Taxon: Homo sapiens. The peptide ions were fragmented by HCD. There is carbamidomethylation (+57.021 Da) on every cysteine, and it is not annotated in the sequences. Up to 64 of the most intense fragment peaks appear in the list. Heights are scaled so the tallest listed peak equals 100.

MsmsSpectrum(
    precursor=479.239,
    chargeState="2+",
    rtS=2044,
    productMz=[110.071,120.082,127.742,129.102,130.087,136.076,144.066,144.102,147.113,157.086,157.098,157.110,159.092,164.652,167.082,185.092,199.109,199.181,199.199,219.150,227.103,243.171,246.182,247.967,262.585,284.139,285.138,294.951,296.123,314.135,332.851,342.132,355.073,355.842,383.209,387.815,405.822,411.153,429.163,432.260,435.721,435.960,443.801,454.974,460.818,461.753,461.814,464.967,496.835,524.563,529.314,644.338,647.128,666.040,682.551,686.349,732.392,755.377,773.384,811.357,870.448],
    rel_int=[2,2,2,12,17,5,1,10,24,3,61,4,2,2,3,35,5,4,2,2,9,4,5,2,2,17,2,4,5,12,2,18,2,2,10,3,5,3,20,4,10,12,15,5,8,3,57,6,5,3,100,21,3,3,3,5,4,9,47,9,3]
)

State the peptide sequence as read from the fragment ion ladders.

In neutral form, the 2+ precursor at m/z 479.239 has a mass of 956.463 Da.

In the y series, reading runs from the C-terminus and begins at water plus a proton (19.018):
y1 147.113: +128.095 = K
y2 246.182: +99.069 = V
y3 432.260: +186.078 = W
y4 529.314: +97.054 = P
y5 644.338: +115.024 = D
y6 773.384: +129.046 = E
Spacing between the final y ion and MH+: 184.09 = maybe P + S; order not shown

b ladder, starting at 1.007 for a proton, read from the N-terminus:
b2 185.092: +184.085 = maybe P + S; order not shown
b3 314.135: +129.043 = E
b4 429.163: +115.028 = D
b? 811.357: +382.194 = a gap that this step does not resolve
How far from the last b ion to MH+ minus water? 128.10 = K

So far the sequence reads (184.085 Da)EDPWVK, with masses in place of the unread parts.

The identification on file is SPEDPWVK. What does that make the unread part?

The gap of 184.085 is SP, calculated 184.085.
Calculated mass 956.460 Da; observed 956.463 Da.

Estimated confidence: secure, 99%
Ions assigned: 147.113 y(1), 246.182 y(2), 432.260 y(3), 529.314 y(4), 644.338 y(5), 773.384 y(6), 435.721 y(7)^2, 185.092 b(2), 314.135 b(3), 429.163 b(4), 811.357 b(7), 129.102 y(1)-18, 130.087 y(1)-17, 755.377 y(6)-18, 167.082 b(2)-18, 296.123 b(3)-18, 411.153 b(4)-18, 157.098 a(2), 199.109 internal PE-28, 227.103 internal PE, 284.139 internal PW, 342.132 internal PED, 383.209 internal PWV, 159.092 imm(W)